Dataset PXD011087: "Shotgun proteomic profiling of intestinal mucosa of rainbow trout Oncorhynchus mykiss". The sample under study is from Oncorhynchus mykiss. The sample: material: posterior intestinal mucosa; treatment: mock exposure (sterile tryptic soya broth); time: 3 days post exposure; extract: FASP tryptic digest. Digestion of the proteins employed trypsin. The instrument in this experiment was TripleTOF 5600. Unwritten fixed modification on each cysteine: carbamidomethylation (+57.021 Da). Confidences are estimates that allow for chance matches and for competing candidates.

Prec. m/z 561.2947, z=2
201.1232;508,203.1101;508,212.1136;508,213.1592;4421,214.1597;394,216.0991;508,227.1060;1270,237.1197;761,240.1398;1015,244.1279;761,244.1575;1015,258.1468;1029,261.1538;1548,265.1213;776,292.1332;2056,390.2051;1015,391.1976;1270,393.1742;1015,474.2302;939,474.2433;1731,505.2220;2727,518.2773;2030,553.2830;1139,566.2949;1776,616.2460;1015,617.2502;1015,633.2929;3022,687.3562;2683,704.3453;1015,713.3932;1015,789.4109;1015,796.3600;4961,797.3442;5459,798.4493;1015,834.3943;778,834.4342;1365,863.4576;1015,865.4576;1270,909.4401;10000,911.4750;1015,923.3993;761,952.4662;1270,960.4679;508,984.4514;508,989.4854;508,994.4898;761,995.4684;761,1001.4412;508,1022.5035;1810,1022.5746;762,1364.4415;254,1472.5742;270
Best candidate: VLIYQDENK (0.99)
Modified residues: none | Molecular formula: C50H80N12O17 | Calculated mass: 1120.5764 Da | Error: -1.4 ppm | Explained intensity: 41% | Measured neutral mass: 1120.575 Da
Annotation: y(7) 909.44, y(6) 796.36, b(2) 213.16, y(5) 633.29, y(4) 505.22, y(8) 1022.50, y(2) 261.15, y(3) 390.21, y(5)-NH3 616.25, y(2)-NH3 244.13